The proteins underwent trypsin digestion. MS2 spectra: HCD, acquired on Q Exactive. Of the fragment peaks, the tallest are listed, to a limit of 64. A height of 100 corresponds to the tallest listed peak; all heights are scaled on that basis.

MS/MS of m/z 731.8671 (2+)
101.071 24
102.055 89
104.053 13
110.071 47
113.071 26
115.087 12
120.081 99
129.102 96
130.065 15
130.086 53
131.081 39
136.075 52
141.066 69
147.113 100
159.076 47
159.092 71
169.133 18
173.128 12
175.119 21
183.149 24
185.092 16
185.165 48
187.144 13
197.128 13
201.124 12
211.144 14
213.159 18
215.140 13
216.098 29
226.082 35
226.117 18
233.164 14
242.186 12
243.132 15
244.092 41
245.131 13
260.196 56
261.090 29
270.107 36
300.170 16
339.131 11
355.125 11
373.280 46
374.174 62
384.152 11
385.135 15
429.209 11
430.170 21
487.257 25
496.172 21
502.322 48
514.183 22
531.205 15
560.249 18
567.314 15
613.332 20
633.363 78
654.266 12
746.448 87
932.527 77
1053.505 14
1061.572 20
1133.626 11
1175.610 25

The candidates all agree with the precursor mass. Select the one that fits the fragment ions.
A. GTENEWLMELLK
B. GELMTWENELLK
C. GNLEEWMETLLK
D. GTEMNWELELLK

Option A: GTENEWLMELLK. Matched b and y fragment ions: 11 for A, 4 for B, 3 for C and 6 for D.

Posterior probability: 99%
Fragment matches: 102.06 (E immonium) | 104.05 (M immonium) | 129.10 (y1-H2O) | 130.09 (y1-NH3) | 131.08 (a2) | 141.07 (b2-H2O) | 147.11 (y1) | 159.08 (b2) | 159.09 (W immonium) | 215.14 (int. EL-CO) | 216.10 (int. EN-CO) | 226.08 (int. EN-H2O) | 242.19 (y2-H2O) | 243.13 (int. EL) | 244.09 (int. EN) | 245.13 (int. LM) | 260.20 (y2) | 261.09 (int. ME) | 270.11 (b3-H2O) | 300.17 (int. WL) | 373.28 (y3) | 374.17 (int. LME) | 384.15 (b4-H2O) | 385.14 (b4-NH3) | 429.21 (int. EWL) | 430.17 (int. NEW) | 487.26 (int. LMEL) | 502.32 (y4) | 514.18 (b5-NH3) | 531.21 (b5) | 560.25 (int. EWLM) | 633.36 (y5) | 746.45 (y6) | 932.53 (y7) | 1061.57 (y8) | 1175.61 (y9)